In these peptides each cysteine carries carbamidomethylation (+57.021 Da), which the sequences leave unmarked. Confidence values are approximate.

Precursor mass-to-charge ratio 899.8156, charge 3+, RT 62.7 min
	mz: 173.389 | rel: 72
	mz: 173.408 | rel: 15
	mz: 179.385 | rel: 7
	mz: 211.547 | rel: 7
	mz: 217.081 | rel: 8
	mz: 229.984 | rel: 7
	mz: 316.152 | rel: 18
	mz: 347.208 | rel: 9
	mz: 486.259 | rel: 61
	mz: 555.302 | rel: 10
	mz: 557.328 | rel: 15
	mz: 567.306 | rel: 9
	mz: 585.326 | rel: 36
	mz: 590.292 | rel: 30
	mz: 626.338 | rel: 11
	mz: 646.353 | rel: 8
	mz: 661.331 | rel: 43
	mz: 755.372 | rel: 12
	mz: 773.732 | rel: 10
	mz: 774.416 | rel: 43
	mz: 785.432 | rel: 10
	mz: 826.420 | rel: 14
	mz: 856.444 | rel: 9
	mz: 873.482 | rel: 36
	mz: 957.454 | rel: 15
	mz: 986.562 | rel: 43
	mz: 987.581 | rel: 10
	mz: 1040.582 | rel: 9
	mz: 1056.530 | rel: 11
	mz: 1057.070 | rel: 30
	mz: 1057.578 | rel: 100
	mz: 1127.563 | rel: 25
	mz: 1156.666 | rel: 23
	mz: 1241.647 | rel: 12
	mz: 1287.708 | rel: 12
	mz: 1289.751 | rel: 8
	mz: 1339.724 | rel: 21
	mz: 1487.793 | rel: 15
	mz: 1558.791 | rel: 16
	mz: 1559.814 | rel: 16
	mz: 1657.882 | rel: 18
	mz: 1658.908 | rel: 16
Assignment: TDVVAVPAMGVVAEAMVALVLANEATR
Assignment confidence: confident, 99%
Calculated monoisotopic mass: 2696.4241 Da
Cleavages seen: 14 of 26
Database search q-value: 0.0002
Source protein: Chorismate synthase (aroC, A0A0D8FU65)
Position in protein: 337-363
Organism: Ferrimicrobium acidiphilum
Order not shown by the fragments: T1-D2, V4-A5, P7-V11, V12-A13, E14-A15, V17-A18, N23-E24, A25-R27
Fragment matches: [(486.259, "b5"), (661.331, "y6"), (774.416, "y7"), (986.562, "y9"), (873.482, "y8"), (585.326, "b6"), (590.292, "y5"), (1057.070, "y21++"), (1156.666, "y11"), (316.152, "b3"), (1657.882, "y16"), (1487.793, "y14"), (557.328, "a6"), (1287.708, "y12"), (567.306, "b6-H2O"), (347.208, "y3"), (1040.582, "y10-NH3"), (856.444, "y8-NH3"), (217.081, "b2")]

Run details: The sample under study is from Ferrimicrobium acidiphilum DSM 19497. Experimental condition: run type: fraction series; strain: DSM 19497; material: cells; fraction: basic reverse phase fraction 07. Digest: trypsin. The measurements used Orbitrap Fusion as the mass spectrometer and HCD for fragmentation.